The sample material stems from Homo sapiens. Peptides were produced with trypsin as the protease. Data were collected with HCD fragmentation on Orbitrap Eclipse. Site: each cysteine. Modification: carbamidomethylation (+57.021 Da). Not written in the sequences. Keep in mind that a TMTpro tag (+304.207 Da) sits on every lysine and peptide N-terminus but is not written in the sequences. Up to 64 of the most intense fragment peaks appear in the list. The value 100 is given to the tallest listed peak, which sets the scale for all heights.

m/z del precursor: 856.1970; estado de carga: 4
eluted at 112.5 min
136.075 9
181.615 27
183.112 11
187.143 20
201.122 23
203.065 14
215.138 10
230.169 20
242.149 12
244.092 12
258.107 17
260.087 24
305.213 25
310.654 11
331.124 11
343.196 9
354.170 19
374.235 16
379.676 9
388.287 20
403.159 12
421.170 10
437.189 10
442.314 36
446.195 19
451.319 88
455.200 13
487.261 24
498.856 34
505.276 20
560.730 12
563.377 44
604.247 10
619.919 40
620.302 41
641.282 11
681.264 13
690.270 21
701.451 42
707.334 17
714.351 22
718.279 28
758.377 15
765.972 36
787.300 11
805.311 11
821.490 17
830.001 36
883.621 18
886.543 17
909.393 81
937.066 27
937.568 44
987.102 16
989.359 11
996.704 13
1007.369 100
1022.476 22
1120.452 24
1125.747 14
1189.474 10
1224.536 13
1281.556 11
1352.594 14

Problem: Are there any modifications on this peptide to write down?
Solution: The answer is yes: phosphorylation on S1.

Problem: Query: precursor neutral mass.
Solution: 3420.759 Da = 4 × (m/z − 1.00728).

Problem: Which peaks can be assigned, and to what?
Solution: 451.319 y1 +K, 883.621 y2 +K, 442.314 y2++, 996.704 y3 +L, 498.856 y3++, 1125.747 y4 +E, 563.377 y4++, 619.919 y5++ +L, 701.451 y6++ +Y, 765.972 y7++ +E, 830.001 y8++ +Q, 886.543 y9++ +L, 937.066 y10++ +T, 718.279 b3 +S(+79.97)MD, 805.311 b4 +S, 1007.369 b6 +SD, 1120.452 b7 +L, 821.490 y8-NH3++, 505.276 b2-H3PO4, 620.302 b3-H3PO4, 707.334 b4-H3PO4, 787.300 b4-H2O, 909.393 b6-H3PO4, 989.359 b6-H2O, 1022.476 b7-H3PO4, 1189.474 b8-H2O, 1224.536 b9-H3PO4, 1281.556 b10-H3PO4, 1352.594 b11-H3PO4, 183.112 internal LS-H2O, 187.143 internal TL-CO, 201.122 internal LS, 203.065 internal DS, 215.138 internal TL, 242.149 internal LQ, 244.092 internal DGA, 258.107 internal QE, 260.087 internal SDG, 331.124 internal SDGA, 343.196 internal TLQ, 403.159 internal QEY-H2O, 421.170 internal QEY, 136.075 immonium Y, 305.213 tag ion, 937.568 y10++ M+1

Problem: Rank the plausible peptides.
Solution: S(+79.97)MDSSDLSDGAVTLQEYLELKK
Confidence: 0.99
Runners-up: none in contention

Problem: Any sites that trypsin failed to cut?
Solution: Missed after K21; count 1.

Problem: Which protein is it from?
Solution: ARF GTPase-activating protein GIT1 (GIT1, Q9Y2X7), residues 410 to 431.

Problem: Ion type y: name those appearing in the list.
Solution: y1, y2, y3, y4, y5, y6, y7, y8, y9 and y10.

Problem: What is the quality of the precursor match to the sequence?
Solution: The calculated m/z equals 856.1962; accordingly, the error equals +0.9 ppm.